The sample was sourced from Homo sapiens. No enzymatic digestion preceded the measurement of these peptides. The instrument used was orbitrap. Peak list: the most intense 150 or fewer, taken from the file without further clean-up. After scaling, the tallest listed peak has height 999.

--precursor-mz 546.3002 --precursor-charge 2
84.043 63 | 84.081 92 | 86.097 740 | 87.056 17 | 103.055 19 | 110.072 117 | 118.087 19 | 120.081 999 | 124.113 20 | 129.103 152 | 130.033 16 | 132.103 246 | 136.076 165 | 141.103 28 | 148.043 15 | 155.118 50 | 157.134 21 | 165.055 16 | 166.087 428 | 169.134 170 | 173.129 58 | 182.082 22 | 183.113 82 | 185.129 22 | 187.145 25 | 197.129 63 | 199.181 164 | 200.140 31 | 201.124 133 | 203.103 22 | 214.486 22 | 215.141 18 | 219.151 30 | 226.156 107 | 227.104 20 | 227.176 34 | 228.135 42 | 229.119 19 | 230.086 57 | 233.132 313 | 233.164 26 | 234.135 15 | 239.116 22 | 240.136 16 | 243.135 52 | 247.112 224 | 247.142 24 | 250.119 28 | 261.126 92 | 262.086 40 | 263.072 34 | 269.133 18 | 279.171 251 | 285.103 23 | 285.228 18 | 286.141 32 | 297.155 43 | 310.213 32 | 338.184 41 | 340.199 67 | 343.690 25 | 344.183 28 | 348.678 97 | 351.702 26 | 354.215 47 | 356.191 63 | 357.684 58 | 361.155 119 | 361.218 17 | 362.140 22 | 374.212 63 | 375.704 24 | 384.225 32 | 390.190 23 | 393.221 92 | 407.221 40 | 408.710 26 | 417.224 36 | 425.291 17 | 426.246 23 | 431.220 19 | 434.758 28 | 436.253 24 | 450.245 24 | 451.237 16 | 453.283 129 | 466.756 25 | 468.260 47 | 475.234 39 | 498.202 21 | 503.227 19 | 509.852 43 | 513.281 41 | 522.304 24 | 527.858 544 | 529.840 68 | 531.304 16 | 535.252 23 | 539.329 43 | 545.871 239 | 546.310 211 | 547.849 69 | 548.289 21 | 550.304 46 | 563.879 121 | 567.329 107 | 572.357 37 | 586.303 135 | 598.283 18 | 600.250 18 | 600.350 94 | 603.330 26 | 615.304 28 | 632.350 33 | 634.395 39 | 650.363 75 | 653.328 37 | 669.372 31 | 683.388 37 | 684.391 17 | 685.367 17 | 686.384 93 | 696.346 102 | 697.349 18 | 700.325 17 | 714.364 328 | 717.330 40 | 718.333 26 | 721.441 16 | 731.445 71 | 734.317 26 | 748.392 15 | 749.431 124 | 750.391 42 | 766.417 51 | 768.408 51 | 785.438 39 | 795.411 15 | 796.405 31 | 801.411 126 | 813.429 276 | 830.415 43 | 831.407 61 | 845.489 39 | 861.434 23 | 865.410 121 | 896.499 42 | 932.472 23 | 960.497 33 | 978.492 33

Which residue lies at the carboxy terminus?
L/I, leucine or isoleucine.

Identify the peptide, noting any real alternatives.
VM[Oxidation]NPKQVFL
Certainty: 99%

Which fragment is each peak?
{"120.081": "imm(F)", "86.097": "imm(L/I)", "714.364": "b6", "813.429": "b7", "279.171": "y2", "132.103": "y1", "247.112": "b2", "586.303": "b5", "453.283": "int. PKQV", "749.431": "b7-CH4SO", "361.155": "b3", "696.346": "b6-H2O", "348.678": "b6-H2O^2+", "600.350": "int. PKQVF", "84.081": "imm(K-NH3)", "183.113": "b2-CH4SO", "650.363": "b6-CH4SO", "731.445": "y6", "340.199": "int. NPK", "84.043": "imm(Q-NH3)", "357.684": "b6^2+", "468.260": "int. NPKQ", "354.215": "int. PKQ", "297.155": "b3-CH4SO", "896.499": "b8-CH4SO", "407.221": "b7^2+", "785.438": "a7", "634.395": "y5", "845.489": "y7", "960.497": "b8", "796.405": "b7-NH3", "522.304": "b5-CH4SO", "697.349": "b6-H2O 13C", "87.056": "imm(N)", "795.411": "b7-H2O"}

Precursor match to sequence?
Compared with the calculated m/z (546.2995), the error amounts to +1.2 ppm.

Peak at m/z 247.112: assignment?
The signal at m/z 247.112 corresponds to b2, namely the first 2 residues (VM), charge 1+.